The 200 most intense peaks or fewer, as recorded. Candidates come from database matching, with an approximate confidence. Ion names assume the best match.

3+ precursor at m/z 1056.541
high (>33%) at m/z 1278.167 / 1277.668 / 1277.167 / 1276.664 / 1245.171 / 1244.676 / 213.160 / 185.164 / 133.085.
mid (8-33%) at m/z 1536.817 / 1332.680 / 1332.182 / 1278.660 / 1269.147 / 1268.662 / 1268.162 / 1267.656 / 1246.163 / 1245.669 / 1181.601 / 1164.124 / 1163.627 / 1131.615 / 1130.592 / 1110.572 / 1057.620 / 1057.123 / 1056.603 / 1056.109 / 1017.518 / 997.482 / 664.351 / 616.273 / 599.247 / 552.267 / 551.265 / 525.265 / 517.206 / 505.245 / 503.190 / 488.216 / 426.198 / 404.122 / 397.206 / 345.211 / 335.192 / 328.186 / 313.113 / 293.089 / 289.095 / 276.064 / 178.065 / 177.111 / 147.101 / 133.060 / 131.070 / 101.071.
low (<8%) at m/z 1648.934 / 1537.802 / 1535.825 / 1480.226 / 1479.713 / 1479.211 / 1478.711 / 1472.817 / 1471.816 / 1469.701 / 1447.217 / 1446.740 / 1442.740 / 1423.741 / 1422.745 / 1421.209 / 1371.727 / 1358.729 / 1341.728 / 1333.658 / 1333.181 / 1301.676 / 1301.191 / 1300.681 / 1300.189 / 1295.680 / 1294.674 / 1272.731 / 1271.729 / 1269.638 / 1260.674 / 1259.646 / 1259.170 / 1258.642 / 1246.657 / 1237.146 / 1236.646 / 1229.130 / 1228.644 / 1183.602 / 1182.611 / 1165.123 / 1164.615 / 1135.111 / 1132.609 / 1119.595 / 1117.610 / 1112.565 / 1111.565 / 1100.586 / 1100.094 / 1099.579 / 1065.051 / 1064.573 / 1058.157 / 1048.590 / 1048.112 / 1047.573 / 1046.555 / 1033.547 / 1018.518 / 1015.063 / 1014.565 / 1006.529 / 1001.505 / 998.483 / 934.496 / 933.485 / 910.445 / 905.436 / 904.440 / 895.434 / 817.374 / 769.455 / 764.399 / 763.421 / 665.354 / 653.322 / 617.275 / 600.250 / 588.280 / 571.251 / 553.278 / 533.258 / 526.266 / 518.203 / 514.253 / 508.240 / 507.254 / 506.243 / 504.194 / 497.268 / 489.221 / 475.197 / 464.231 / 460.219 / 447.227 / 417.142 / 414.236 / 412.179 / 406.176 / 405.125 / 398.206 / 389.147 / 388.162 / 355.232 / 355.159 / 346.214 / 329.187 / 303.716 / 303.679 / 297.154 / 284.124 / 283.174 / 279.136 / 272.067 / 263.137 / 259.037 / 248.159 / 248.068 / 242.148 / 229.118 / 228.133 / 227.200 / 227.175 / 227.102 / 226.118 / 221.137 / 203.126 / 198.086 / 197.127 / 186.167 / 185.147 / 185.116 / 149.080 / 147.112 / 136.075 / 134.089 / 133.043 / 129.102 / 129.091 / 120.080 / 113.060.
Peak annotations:
* 147.112 = y1 +K
* 248.159 = y2 +T
* 335.192 = y3 +S
* 464.231 = y4 +E
* 551.265 = y5 +S
* 664.351 = y6 +I
* 763.421 = y7 +V
* 910.445 = y8 +M[+15.9949]
* 997.482 = y9 +S
* 1110.572 = y10 +L
* 1181.601 = y11 +A
* 1294.674 = y12 +L
* 1422.745 = y13 +Q
* 1535.825 = y14 +I
* 1648.934 = y15 +I
* 1099.579 = y20++
* 1135.111 = y21++ +A
* 1163.627 = y22++ +G
* 1276.664 = y24++ +PE
* 213.160 = b2 +VL
* 328.186 = b3 +D
* 488.216 = b4 +C[+57.0215]
* 616.273 = b5 +Q
* 129.102 = y1-H2O
* 533.258 = y5-H2O
* 933.485 = y9-CH4SO
* 1117.610 = y11-CH4SO
* 1131.615 = y22-CH4SO++
* 1244.676 = y24-CH4SO++
* 1267.656 = y24-H2O++
* 1332.182 = y25-NH3++
* 1469.701 = y27-NH3++
* 599.247 = b5-NH3
* 185.164 = a2
* 460.219 = a4
* 588.280 = a5
* 242.148 = int. AAV
* 284.124 = int. PEG
* 355.159 = int. QPE
* 355.232 = int. IIQ
* 389.147 = int. LDC[+57.0215]
* 404.122 = int. DC[+57.0215]Q
* 412.179 = int. QPEG
* 426.198 = int. PEGAA
* 447.227 = int. LSM[+15.9949]V
* 517.206 = int. LDC[+57.0215]Q
* 525.265 = int. PEGAAV
* 101.071 = immonium Q
* 133.043 = immonium C(cam)
* 186.167 = a2 isotope
* 329.187 = b3 isotope
* 405.125 = int. DC[+57.0215]Q isotope
* 489.221 = b4 isotope
* 526.266 = int. PEGAAV isotope
* 552.267 = y5 isotope
* 600.250 = b5-NH3 isotope
* 617.275 = b5 isotope
* 665.354 = y6 isotope
* 934.496 = y9-CH4SO isotope
* 998.483 = y9 isotope
* 1111.565 = y10 isotope
* 1112.565 = y10 2nd isotope
* 1164.124 = y22++ isotope
* 1164.615 = y22++ 2nd isotope
* 1165.123 = y22++ 3rd isotope
* 1182.611 = y11 isotope
* 1245.171 = y24-CH4SO++ isotope
* 1245.669 = y24-CH4SO++ 2nd isotope
* 1246.163 = y24-CH4SO++ 3rd isotope
* 1268.162 = y24-H2O++ isotope
* 1268.662 = y24-H2O++ 2nd isotope
* 1277.167 = y24++ isotope
* 1277.668 = y24++ 2nd isotope
* 1278.167 = y24++ 3rd isotope
* 1295.680 = y12 isotope
* 1332.680 = y25-NH3++ isotope
* 1333.181 = y25-NH3++ 2nd isotope
* 1423.741 = y13 isotope
* 1536.817 = y14 isotope
Putative peptide: VLDC[+57.0215]QPEGAAVQNHIIQLALSM[+15.9949]VISESTK [0.99]
Modified residues: carbamidomethylation on C4 and oxidation on M22
Molecular formula: C135H227N37O46S2
Calculated monoisotopic mass: 3166.6002 Da
Share of listed intensity explained: 58%
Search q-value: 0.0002
Observed mass: 3166.601 Da

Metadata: Sample species: Arabidopsis thaliana. The study looks for proteins that interact with QQS in Arabidopsis anthers at flower stages 12-15. Anthers from plants overexpressing tagged QQS (35S:QQS-Flag or 35S:QQS-GFP) and from wild type were immunoprecipitated with anti-FLAG or anti-GFP and analysed by MS. Wild type serves as the background control for each tag. The digesting enzyme was trypsin. Instrument: LTQ, HCD.